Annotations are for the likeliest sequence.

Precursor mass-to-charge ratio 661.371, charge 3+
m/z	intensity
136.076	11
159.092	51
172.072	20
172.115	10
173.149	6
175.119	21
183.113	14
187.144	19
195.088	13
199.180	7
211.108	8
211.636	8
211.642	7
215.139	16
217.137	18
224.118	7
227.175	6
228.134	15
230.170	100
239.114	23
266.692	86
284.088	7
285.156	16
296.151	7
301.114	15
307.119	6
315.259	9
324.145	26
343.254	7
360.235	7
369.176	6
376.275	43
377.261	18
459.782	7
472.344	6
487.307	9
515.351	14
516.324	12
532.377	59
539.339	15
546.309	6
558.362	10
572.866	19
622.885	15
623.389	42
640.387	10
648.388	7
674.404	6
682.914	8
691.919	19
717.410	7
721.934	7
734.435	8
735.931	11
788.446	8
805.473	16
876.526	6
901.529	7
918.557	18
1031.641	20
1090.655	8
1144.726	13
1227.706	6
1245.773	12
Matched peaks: {"175.119": "y1+ +R", "532.377": "y2+ +K(+229.16)", "266.692": "y2++", "734.435": "y4+ +SD", "805.473": "y5+ +A", "918.557": "y6+ +L", "459.782": "y6++", "1031.641": "y7+ +I", "516.324": "y7++", "1144.726": "y8+ +I", "572.866": "y8++", "1245.773": "y9+ +T", "623.389": "y9++", "691.919": "y10++ +H", "228.134": "b2+ +IN", "285.156": "b3+ +G", "515.351": "y2-NH3+", "717.410": "y4-NH3+", "788.446": "y5-NH3+", "901.529": "y6-NH3+", "682.914": "y10-H2O++", "211.108": "b2-NH3+", "172.072": "int. NG", "187.144": "int. TI-CO", "199.180": "int. II-CO", "215.139": "int. TI", "227.175": "int. II", "239.114": "int. HT", "296.151": "int. WH-CO", "301.114": "int. NGE", "324.145": "int. WH", "159.092": "imm W", "230.170": "tag ion"}
Peptide candidates:
1. INGEWHTIILASDK(+229.16)R - very high
Backbone bonds with an ion: 11 of 14 | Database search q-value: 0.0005 | Order taken from the database: I1-N2, E4-W5, S12-D13

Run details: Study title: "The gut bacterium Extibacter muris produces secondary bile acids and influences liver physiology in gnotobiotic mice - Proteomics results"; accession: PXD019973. This sample is of Mus musculus origin. The sample: material: liver. Protease for the digest: trypsin. Acquisition was done on Q Exactive HF.